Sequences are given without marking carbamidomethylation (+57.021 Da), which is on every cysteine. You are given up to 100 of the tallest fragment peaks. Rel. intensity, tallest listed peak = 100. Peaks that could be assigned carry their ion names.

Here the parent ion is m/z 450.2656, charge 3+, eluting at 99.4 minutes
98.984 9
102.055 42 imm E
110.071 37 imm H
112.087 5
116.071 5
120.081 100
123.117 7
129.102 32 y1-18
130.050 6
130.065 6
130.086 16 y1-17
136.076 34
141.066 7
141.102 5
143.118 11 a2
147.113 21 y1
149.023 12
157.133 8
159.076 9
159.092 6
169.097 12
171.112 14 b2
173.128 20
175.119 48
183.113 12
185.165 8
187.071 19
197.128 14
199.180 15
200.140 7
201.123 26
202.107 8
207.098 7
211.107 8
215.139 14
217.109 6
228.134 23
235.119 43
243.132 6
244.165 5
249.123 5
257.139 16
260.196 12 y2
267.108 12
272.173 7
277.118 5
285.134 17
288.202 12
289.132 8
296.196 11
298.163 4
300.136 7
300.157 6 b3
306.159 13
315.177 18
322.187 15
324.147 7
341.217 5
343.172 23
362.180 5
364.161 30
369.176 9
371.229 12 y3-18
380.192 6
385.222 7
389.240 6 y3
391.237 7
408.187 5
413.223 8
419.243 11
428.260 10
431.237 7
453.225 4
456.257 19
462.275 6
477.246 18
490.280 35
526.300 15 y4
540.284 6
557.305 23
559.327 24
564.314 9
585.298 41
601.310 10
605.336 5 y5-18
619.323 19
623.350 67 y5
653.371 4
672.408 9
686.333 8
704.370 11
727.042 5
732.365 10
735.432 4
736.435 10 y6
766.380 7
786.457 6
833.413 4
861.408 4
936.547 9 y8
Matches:
  LGELSIIPHEIK (confidence 99%)
Modified residues: none | Formula: C62H105N15O18 | Intensity explained: 22% | Species: Schistosoma mansoni | Observed mass: 1347.775 Da | Order not fixed by the main ion series: L1-G2, S5-I6

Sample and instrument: organism=Schistosoma mansoni. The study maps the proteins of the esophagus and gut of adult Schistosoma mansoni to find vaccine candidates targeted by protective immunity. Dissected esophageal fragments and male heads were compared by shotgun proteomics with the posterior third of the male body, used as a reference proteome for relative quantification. Recorded for this sample: material: male head; time: adult, 45 days after mouse infection; sex: male. The peptides result from digestion with trypsin.